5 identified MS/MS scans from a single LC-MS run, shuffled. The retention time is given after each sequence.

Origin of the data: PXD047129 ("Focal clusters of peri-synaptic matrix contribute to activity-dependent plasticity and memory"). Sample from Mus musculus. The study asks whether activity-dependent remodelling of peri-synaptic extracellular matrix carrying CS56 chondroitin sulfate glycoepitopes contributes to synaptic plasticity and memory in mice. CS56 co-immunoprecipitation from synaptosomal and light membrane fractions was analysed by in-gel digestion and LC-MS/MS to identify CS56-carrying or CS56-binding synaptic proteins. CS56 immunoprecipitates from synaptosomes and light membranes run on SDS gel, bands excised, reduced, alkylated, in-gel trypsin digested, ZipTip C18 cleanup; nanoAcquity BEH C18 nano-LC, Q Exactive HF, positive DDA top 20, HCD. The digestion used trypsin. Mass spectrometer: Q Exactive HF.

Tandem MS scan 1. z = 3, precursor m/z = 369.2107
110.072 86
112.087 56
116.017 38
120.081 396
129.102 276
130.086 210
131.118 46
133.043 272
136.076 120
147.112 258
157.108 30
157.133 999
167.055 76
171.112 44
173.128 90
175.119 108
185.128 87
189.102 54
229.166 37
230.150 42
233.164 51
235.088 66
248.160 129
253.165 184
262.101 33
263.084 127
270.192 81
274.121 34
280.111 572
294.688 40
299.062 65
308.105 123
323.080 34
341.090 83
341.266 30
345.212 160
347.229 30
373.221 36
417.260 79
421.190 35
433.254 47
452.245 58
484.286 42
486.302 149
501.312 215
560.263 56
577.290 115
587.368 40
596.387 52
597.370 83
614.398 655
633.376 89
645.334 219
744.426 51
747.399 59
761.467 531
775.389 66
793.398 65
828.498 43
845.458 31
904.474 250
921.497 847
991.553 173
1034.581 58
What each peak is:
  147.112 y1
  248.160 y2
  345.212 y3
  501.312 y4
  614.398 y5
  761.467 y6
  921.497 y7
  1034.581 y8
  185.128 b2
  129.102 y1-H2O
  130.086 y1-NH3
  230.150 y2-H2O
  484.286 y4-NH3
  596.387 y5-H2O
  597.370 y5-NH3
  904.474 y7-NH3
  452.245 y7-H2O 2+
  157.133 a2
  270.192 internal LR
  274.121 internal IC(+57.02)
  280.111 internal C(+57.02)F-CO
  308.105 internal C(+57.02)F
  417.260 internal FLR
  421.190 internal IC(+57.02)F
  577.290 internal C(+57.02)FLR
  112.087 imm. R-NH3
  120.081 imm. F
  133.043 imm. C(cam)
Likeliest peptide: AIC(+57.02)FLRPTK, near certain, 99%
Elution time: 21.7 minutes

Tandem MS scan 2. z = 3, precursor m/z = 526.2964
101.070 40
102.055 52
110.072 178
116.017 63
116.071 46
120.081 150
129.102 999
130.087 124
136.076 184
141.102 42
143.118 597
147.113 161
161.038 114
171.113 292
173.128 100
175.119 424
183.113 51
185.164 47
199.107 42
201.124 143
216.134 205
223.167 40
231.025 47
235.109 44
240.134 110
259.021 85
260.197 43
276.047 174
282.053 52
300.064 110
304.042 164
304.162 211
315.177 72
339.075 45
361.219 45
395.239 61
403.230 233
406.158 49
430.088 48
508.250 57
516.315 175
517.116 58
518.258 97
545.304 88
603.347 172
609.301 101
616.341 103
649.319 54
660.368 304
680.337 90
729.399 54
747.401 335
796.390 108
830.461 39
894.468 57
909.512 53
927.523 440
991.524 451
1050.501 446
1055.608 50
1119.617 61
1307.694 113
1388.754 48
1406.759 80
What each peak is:
  175.119 y1
  361.219 y3
  508.250 y4
  609.301 y5
  680.337 y6
  894.468 y8
  991.524 y9
  1119.617 y10
  1307.694 y12
  1406.759 y13
  171.113 b2
  545.304 y5-CH4SO
  616.341 y6-CH4SO
  927.523 y9-CH4SO
  1388.754 y13-H2O
  143.118 a2
Likeliest peptide: GLVTSKPTLATM(+15.99)SVR, near certain, 99%
Elution time: 19.4 minutes

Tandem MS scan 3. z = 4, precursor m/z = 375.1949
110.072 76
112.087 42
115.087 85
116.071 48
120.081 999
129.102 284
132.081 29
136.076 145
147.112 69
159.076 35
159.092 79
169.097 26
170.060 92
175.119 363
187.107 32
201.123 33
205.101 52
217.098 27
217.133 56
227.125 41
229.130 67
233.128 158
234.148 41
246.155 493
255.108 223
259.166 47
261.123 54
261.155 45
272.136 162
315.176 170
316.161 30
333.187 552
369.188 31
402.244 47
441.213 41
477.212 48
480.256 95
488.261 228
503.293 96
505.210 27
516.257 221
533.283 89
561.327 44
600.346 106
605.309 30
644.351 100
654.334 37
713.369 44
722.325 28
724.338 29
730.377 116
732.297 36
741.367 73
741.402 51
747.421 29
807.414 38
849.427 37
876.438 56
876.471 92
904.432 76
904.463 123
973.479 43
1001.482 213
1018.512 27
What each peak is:
  175.119 y1
  246.155 y2
  333.187 y3
  480.256 y4
  272.136 b2
  369.188 b3
  516.257 b4
  644.351 b5
  741.402 b6
  904.463 b7
  1018.512 b8
  229.130 y2-NH3
  315.176 y3-H2O
  316.161 y3-NH3
  605.309 y10-NH3 2+
  255.108 b2-NH3
  1001.482 b8-NH3
  488.261 a4
  876.471 a7
  159.076 internal SA
  233.128 internal PY-CO
  261.123 internal PY
  112.087 imm. R-NH3
  120.081 imm. F
  136.076 imm. Y
Likeliest peptide: DRPFKPYNFSAR, near certain, 99%
Elution time: 20.6 minutes

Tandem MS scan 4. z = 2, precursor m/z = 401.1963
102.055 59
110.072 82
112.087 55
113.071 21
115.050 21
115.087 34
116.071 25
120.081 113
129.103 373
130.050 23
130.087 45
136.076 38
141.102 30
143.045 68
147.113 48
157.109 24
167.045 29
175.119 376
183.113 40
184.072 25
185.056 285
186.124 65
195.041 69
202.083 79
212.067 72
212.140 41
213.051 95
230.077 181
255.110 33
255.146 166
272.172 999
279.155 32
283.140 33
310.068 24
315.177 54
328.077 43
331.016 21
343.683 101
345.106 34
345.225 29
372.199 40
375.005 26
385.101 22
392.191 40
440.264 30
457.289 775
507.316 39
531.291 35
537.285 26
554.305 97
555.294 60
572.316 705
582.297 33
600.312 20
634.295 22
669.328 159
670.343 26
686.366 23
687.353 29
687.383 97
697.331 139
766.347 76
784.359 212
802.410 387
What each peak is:
  175.119 y1
  272.172 y2
  572.316 y6
  230.077 b2
  157.109 y1-H2O
  255.146 y2-NH3
  554.305 y6-H2O
  555.294 y6-NH3
  669.328 y7-H2O
  212.067 b2-H2O
  213.051 b2-NH3
  202.083 a2
  392.191 parent-H2O 2+
  115.050 internal GG
  112.087 imm. R-NH3
Likeliest peptide: NDVGGSPR, very likely, 90%
Elution time: 14.0 minutes

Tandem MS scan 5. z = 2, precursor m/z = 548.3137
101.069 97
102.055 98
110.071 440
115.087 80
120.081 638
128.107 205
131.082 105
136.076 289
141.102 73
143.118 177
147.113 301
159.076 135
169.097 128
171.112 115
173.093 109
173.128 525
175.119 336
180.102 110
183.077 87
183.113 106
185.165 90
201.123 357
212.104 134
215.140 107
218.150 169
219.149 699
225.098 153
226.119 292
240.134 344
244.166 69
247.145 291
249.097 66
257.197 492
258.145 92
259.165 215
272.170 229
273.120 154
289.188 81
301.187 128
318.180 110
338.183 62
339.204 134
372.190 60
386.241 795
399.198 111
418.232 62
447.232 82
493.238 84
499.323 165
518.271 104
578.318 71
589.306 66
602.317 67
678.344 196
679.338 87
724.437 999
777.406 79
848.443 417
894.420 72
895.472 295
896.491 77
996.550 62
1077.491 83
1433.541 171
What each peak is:
  147.113 y1
  218.150 y2
  289.188 y3
  386.241 y4
  499.323 y5
  724.437 y7
  996.550 y10
  201.123 b2
  258.145 b3
  372.190 b4
  183.113 b2-H2O
  240.134 b3-H2O
  173.128 a2
  273.120 internal TGN
  339.204 internal PQL
Likeliest peptide: VTGNPQLPAAK, near certain, 99%
Elution time: 16.0 minutes